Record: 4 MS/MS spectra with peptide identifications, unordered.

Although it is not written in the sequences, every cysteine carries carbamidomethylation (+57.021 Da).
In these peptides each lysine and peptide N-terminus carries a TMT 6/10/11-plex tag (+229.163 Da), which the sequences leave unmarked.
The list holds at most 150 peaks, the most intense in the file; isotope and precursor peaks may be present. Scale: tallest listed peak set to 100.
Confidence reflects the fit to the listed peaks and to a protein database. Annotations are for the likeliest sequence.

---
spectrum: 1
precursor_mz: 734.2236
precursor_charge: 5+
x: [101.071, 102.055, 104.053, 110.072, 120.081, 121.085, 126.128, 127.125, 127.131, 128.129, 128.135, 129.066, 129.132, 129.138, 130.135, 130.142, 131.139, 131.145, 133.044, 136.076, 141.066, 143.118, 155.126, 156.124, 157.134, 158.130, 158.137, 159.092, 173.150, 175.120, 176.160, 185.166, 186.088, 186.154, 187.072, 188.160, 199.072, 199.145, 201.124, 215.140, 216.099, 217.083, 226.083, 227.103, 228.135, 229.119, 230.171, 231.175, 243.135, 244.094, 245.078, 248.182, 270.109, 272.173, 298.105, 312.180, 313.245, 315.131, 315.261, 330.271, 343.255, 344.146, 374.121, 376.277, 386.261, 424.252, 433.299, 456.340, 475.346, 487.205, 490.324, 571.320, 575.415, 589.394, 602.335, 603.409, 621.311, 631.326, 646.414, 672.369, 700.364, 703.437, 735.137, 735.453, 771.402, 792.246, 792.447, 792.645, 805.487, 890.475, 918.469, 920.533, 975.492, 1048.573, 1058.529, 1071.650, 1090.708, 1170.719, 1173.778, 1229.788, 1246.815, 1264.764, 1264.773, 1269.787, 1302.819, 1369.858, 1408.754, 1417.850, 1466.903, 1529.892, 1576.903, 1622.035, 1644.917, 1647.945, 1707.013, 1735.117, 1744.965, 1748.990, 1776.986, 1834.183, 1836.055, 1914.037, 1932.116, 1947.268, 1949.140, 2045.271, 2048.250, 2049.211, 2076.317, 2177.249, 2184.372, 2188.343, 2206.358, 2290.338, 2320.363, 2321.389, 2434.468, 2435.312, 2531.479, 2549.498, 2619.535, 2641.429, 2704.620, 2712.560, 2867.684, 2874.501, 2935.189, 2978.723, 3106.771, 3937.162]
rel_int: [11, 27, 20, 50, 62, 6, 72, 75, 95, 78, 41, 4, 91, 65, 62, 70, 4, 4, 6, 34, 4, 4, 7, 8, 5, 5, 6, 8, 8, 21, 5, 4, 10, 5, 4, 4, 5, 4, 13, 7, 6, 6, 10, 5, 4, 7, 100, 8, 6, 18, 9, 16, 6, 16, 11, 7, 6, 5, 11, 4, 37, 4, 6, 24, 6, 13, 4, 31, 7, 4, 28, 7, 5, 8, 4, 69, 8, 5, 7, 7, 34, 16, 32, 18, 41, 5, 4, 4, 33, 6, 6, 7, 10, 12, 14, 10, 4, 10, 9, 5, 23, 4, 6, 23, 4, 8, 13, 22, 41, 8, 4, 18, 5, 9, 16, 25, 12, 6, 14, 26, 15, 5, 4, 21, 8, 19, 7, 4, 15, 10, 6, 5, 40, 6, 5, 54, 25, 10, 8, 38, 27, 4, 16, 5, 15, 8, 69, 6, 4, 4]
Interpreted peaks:
| m/z | ion |
|---|---|
| 101.071 | imm. Q |
| 102.055 | imm. E |
| 104.053 | imm. M |
| 110.072 | imm. H |
| 120.081 | imm. F |
| 121.085 | imm. F isotope |
| 126.128 | tag reporter |
| 127.125 | tag reporter |
| 127.131 | tag reporter |
| 128.129 | tag reporter |
| 128.135 | tag reporter |
| 129.132 | tag reporter |
| 129.138 | tag reporter |
| 130.135 | tag reporter |
| 130.142 | tag reporter |
| 131.139 | tag reporter |
| 131.145 | tag reporter |
| 175.120 | y1 |
| 230.171 | cleaved tag |
| 231.175 | cleaved tag isotope |
| 272.173 | y2 |
| 315.131 | internal ANE |
| 315.261 | a1 |
| 343.255 | b1 |
| 344.146 | internal DLD |
| 374.121 | internal DEE |
| 456.340 | b2 |
| 487.205 | internal LDEE |
| 575.415 | a3 |
| 603.409 | b3 |
| 805.487 | b5 |
| 1048.573 | b7 |
| 1264.773 | y9 |
| 1622.035 | y10 |
| 1735.117 | y11 |
| 1834.183 | y12 |
| 1947.268 | y13 |
| 2076.317 | y14 |
| 2188.343 | y15-NH3 |
| 2531.479 | y18-NH3 |
| 2619.535 | y19 |
Candidate: LLFMANEADLDEELVIKGSILQKHPR
Match confidence: secure, 99%
Source protein: Translation initiation factor eIF2B subunit gamma (EIF2B3, Q9NR50) | Stretches of unproven order: M4-A5, N6-E7, A8-E12, G18-H24

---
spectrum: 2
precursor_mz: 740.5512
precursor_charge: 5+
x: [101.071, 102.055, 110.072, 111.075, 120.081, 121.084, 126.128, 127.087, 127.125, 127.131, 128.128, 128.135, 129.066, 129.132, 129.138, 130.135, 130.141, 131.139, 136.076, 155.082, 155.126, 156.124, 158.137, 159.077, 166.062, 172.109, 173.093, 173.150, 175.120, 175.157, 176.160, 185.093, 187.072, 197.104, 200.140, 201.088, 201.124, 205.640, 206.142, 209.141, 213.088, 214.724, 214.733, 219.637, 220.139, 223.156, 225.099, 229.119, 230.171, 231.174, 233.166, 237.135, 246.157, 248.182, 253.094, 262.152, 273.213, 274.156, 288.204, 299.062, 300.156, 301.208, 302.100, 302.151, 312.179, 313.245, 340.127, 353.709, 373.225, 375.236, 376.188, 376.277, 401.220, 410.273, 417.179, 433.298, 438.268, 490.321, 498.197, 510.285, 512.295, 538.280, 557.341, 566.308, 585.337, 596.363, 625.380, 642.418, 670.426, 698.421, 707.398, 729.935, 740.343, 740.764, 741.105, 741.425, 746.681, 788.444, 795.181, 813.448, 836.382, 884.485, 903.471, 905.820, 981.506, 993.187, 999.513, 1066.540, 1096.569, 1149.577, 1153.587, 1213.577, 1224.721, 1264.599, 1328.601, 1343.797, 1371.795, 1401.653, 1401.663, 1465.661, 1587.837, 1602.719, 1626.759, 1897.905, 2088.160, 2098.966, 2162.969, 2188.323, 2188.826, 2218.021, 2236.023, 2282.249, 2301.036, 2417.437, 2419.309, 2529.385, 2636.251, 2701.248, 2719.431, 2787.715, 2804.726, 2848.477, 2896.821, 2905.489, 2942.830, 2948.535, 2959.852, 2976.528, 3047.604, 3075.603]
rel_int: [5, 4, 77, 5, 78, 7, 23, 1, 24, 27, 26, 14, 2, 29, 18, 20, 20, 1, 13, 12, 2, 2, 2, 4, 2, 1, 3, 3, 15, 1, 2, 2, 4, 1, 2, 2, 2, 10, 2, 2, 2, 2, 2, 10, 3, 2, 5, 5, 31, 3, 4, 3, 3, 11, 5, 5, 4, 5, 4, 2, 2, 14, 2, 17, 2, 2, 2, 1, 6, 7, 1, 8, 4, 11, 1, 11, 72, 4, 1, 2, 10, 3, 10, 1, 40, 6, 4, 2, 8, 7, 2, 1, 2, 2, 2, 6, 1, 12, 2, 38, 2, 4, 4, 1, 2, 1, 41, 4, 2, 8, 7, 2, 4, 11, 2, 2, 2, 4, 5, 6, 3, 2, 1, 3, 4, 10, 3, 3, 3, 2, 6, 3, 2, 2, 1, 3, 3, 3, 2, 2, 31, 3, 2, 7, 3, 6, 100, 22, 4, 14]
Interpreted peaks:
| m/z | ion |
|---|---|
| 110.072 | imm. H |
| 111.075 | imm. H isotope |
| 120.081 | imm. F |
| 121.084 | imm. F isotope |
| 126.128 | tag reporter |
| 127.087 | internal PG-CO |
| 127.125 | tag reporter |
| 127.131 | tag reporter |
| 128.128 | tag reporter |
| 128.135 | tag reporter |
| 129.132 | tag reporter |
| 129.138 | tag reporter |
| 130.135 | tag reporter |
| 130.141 | tag reporter |
| 131.139 | tag reporter |
| 136.076 | imm. Y |
| 155.082 | internal PG |
| 159.077 | internal GT |
| 175.120 | y1 |
| 185.093 | internal DP-CO |
| 187.072 | internal DA |
| 197.104 | internal HS-CO |
| 201.124 | internal IS |
| 209.141 | internal VH-CO |
| 213.088 | internal DP |
| 219.637 | b2++ |
| 220.139 | b2++ isotope |
| 225.099 | internal HS |
| 229.119 | internal LD |
| 230.171 | cleaved tag |
| 231.174 | cleaved tag isotope |
| 237.135 | internal VH |
| 253.094 | internal HD |
| 262.152 | y2 |
| 273.213 | a1 |
| 300.156 | internal LDA |
| 301.208 | b1 |
| 302.100 | internal DAD |
| 302.151 | internal PGF |
| 340.127 | internal HSD |
| 375.236 | y3 |
| 376.188 | internal FLD |
| 401.220 | internal PGFV |
| 410.273 | a2 |
| 417.179 | internal DPGF |
| 438.268 | b2 |
| 512.295 | y4 |
| 538.280 | internal PGFVH |
| 557.341 | a3 |
| 585.337 | b3 |
| 625.380 | y5 |
| 670.426 | a4 |
| 698.421 | b4 |
| 788.444 | y6 |
| 813.448 | b5 |
| 884.485 | b6 |
| 903.471 | y7 |
| 981.506 | b7-H2O |
| 999.513 | b7 |
| 1066.540 | y8 |
| 1096.569 | b8 |
| 1149.577 | y9-CH4SO |
| 1153.587 | b9 |
| 1213.577 | y9 |
| 1264.599 | y10-CH4SO |
| 1328.601 | y10 |
| 1401.663 | y11-CH4SO |
| 1465.661 | y11 |
| 1602.719 | y12 |
| 2098.966 | y18-CH4SO |
| 2162.969 | y18 |
| 2236.023 | y19-CH4SO |
| 2636.251 | y23-CH4SO |
Candidate: AHFLDADPGFVHSDGTISHHDM[Oxidation]YDYLHLSR
Match confidence: secure, 99%
Source protein: Platelet-activating factor acetylhydrolase IB subunit alpha1 (PAFAH1B3, Q15102) | Stretches of unproven order: F10-H12, S13-S18

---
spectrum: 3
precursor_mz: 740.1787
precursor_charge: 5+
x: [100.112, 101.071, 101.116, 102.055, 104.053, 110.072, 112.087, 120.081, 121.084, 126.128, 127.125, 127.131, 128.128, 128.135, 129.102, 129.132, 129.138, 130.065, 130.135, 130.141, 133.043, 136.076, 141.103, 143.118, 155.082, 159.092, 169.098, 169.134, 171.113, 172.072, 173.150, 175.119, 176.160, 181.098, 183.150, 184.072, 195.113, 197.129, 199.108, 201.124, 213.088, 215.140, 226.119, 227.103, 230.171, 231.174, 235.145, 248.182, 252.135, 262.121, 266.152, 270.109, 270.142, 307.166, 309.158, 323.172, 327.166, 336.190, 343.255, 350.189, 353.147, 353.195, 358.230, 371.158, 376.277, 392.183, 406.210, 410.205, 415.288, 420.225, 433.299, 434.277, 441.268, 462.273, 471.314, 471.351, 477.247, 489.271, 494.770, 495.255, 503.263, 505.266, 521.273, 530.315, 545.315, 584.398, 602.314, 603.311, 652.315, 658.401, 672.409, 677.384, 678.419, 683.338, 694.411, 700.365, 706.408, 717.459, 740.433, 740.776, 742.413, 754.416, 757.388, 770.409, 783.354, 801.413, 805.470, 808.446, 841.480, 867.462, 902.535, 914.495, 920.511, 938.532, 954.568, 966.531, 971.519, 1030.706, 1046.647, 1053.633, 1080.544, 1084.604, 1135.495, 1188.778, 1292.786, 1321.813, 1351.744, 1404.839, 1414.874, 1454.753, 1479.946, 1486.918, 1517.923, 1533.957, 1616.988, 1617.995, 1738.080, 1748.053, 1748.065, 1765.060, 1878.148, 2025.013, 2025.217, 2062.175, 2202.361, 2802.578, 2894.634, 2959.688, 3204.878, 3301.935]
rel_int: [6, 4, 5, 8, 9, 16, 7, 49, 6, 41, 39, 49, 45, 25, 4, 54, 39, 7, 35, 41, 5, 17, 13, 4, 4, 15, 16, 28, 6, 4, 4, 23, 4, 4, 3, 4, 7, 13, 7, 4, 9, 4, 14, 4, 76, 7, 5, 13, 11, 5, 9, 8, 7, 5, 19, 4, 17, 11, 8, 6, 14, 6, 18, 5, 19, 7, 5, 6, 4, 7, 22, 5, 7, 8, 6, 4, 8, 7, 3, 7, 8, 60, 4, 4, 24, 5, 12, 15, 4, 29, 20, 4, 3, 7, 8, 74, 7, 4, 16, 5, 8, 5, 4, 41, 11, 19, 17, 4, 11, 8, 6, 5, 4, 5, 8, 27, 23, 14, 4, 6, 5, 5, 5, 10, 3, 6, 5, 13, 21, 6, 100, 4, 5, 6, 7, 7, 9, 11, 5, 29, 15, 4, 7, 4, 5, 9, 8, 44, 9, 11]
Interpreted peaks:
| m/z | ion |
|---|---|
| 102.055 | imm. E |
| 104.053 | imm. M |
| 112.087 | imm. R-NH3 |
| 126.128 | tag reporter |
| 127.125 | tag reporter |
| 127.131 | tag reporter |
| 128.128 | tag reporter |
| 128.135 | tag reporter |
| 129.132 | tag reporter |
| 129.138 | tag reporter |
| 130.135 | tag reporter |
| 130.141 | tag reporter |
| 175.119 | y1 |
| 226.119 | internal PAG |
| 230.171 | cleaved tag |
| 231.174 | cleaved tag isotope |
| 252.135 | internal PPG |
| 266.152 | internal PPA |
| 270.109 | internal PDG |
| 323.172 | internal APPG |
| 327.166 | internal PAGT |
| 358.230 | b2 |
| 371.158 | internal PDGT |
| 420.225 | internal PAPPG |
| 441.268 | b3-CH4SO |
| 462.273 | internal PPAPV |
| 495.255 | internal PAGTPA |
| 505.266 | b3 |
| 521.273 | internal PPGPAT |
| 602.314 | b4 |
| 603.311 | y5 |
| 683.338 | y6-NH3 |
| 700.365 | y6 |
| 706.408 | b6-CH4SO |
| 742.413 | a6 |
| 770.409 | b6 |
| 801.413 | y7 |
| 867.462 | b7 |
| 902.535 | b8-CH4SO |
| 914.495 | y8 |
| 938.532 | a8 |
| 966.531 | b8 |
| 971.519 | y9 |
| 1084.604 | y10 |
| 1454.753 | y14 |
Candidate: GAM[Oxidation]PPAPVPAGTPAPPGPATMMPDGTLGLTPPTTER
Match confidence: probable, 90%
Source protein: Non-POU domain-containing octamer-binding protein (NONO, Q15233) | Stretches of unproven order: G1-A2, P5-A6, P9-M22, P23-T26, P32-E35

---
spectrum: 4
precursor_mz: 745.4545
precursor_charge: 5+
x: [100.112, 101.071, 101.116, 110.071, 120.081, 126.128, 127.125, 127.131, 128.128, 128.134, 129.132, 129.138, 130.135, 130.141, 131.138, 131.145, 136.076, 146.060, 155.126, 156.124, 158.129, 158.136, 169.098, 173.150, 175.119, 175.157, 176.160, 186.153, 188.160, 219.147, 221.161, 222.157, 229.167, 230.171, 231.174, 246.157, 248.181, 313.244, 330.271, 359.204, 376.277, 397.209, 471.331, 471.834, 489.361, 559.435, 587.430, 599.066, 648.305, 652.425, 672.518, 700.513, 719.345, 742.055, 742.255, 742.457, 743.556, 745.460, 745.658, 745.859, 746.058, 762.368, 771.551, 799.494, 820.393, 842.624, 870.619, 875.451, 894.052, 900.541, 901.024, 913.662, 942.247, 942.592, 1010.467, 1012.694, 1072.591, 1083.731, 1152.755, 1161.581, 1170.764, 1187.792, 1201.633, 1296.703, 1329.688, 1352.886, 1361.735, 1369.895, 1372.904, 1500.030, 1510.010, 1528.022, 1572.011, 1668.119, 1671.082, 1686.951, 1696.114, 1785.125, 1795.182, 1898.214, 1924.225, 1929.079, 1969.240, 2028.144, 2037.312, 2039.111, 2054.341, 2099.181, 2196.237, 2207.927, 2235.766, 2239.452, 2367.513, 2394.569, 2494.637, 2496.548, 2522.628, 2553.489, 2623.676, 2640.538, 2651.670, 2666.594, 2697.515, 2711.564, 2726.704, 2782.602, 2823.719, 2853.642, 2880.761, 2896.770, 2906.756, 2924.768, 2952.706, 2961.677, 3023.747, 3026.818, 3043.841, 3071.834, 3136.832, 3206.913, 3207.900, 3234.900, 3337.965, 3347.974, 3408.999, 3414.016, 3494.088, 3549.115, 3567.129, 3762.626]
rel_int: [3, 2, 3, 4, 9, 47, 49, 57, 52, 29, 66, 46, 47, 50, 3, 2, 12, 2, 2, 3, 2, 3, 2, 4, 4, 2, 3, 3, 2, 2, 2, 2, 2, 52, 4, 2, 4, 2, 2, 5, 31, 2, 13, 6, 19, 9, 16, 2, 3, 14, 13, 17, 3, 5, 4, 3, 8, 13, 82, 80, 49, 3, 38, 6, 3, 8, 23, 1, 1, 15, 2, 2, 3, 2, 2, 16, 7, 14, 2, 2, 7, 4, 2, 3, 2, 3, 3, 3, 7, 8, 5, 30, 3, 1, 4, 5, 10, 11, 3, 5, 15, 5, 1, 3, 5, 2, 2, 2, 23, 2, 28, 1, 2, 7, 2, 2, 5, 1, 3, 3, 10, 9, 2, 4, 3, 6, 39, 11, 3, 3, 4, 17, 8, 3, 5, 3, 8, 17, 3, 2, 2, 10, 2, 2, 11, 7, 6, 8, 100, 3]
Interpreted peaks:
| m/z | ion |
|---|---|
| 101.071 | imm. Q |
| 120.081 | imm. F |
| 126.128 | tag reporter |
| 127.125 | tag reporter |
| 127.131 | tag reporter |
| 128.128 | tag reporter |
| 128.134 | tag reporter |
| 129.132 | tag reporter |
| 129.138 | tag reporter |
| 130.135 | tag reporter |
| 130.141 | tag reporter |
| 131.138 | tag reporter |
| 131.145 | tag reporter |
| 136.076 | imm. Y |
| 169.098 | internal PA |
| 230.171 | cleaved tag |
| 231.174 | cleaved tag isotope |
| 376.277 | y1 |
| 397.209 | internal PAVE |
| 471.331 | b5++ |
| 471.834 | b5++ isotope |
| 489.361 | y2 |
| 559.435 | a1 |
| 587.430 | b1 |
| 599.066 | b12+++ |
| 652.425 | y3 |
| 672.518 | a2 |
| 700.513 | b2 |
| 742.055 | precursor-NH3^5 |
| 742.255 | precursor-NH3^5 isotope |
| 742.457 | precursor-NH3^5 2nd isotope |
| 743.556 | a3 |
| 745.460 | precursor^5 |
| 771.551 | b3 |
| 799.494 | y4 |
| 842.624 | a4 |
| 870.619 | b4 |
| 900.541 | y5 |
| 1012.694 | b6 |
| 1072.591 | y7 |
| 1083.731 | b7 |
| 1152.755 | b8-H2O |
| 1170.764 | b8 |
| 1201.633 | y8 |
| 1329.688 | y9 |
| 1500.030 | a9 |
| 1510.010 | b9-H2O |
| 1528.022 | b9 |
| 1668.119 | a11 |
| 1686.951 | y10 |
| 1696.114 | b11 |
| 1795.182 | b12 |
| 1924.225 | b13 |
| 1929.079 | y12 |
| 2028.144 | y13 |
| 2037.312 | b14 |
| 2099.181 | y14 |
| 2196.237 | y15 |
| 2394.569 | b15 |
| 2494.637 | a16 |
| 2522.628 | b16 |
| 2553.489 | y16 |
| 2623.676 | a17 |
| 2640.538 | y17 |
| 2651.670 | b17 |
| 2711.564 | y18 |
| 2782.602 | y19 |
| 2823.719 | b19 |
| 2853.642 | y20 |
| 2896.770 | a20 |
| 2906.756 | b20-H2O |
| 2924.768 | b20 |
| 2952.706 | y21 |
| 3023.747 | y22 |
| 3043.841 | a21 |
| 3071.834 | b21 |
| 3136.832 | y23 |
| 3206.913 | a22 |
| 3207.900 | a22 isotope |
| 3234.900 | b22 |
| 3347.974 | b23 |
Candidate: KIAVAAASKPAVEIKQEGDTFYIK
Match confidence: secure, 99%
Source protein: Cellular retinoic acid-binding protein 2 (CRABP2, P29373) | Stretches of unproven order: G18-D19

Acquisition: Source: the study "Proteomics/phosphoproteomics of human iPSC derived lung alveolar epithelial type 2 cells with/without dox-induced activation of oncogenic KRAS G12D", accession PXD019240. Sample species: Homo sapiens. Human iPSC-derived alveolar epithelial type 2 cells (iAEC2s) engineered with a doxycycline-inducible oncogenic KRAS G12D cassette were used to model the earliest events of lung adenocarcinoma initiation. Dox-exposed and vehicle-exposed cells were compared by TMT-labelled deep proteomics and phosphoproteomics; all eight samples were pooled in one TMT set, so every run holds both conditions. Protease used: trypsin. What were the spectra measured on? Q Exactive HF-X. Charge deconvolution was applied to those fragments whose charge was readable.